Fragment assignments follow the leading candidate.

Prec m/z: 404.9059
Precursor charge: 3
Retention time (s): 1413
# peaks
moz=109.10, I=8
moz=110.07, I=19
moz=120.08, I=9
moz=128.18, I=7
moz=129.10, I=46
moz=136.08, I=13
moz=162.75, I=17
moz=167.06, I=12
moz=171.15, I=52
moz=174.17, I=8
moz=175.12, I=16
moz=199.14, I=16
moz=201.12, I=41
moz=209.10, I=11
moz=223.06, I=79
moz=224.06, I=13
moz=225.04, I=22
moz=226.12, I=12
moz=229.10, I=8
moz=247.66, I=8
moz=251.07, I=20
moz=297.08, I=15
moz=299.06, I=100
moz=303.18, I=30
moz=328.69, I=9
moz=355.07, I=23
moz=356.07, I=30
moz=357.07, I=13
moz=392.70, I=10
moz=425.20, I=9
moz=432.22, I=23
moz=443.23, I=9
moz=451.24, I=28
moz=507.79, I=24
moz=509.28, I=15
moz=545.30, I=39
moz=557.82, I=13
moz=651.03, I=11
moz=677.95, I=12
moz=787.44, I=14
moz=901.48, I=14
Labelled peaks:
y1 175.12
y2 303.18
y3 432.22
y4 545.30
y6 787.44
y7 901.48
y7²⁺ 451.24
y8²⁺ 507.79
b2 199.14
y5-NH3²⁺ 328.69
a2 171.15
Candidate sequences:
- VVINNKLEQR (near certain)
Modifications: none
Monoisotopic mass: 1211.6986 Da
Precursor error: -2.3 ppm
Backbone bonds with an ion: 7 of 9
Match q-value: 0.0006
Protein: ATP-dependent RNA helicase DHX29 (DHX29, Q7Z478)
Taxon: Homo sapiens
Observed mass: 1211.696 Da
Residues the ladder does not order: N5-K6

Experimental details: Species: Homo sapiens. The study examines PRMT5, a symmetric arginine dimethyltransferase, and its interacting nuclear and mitochondrial proteins in human cells, and evaluates arginine methylation of these partners. Cleavage enzyme: trypsin. How were the spectra acquired? On Orbitrap Exploris 240, using HCD.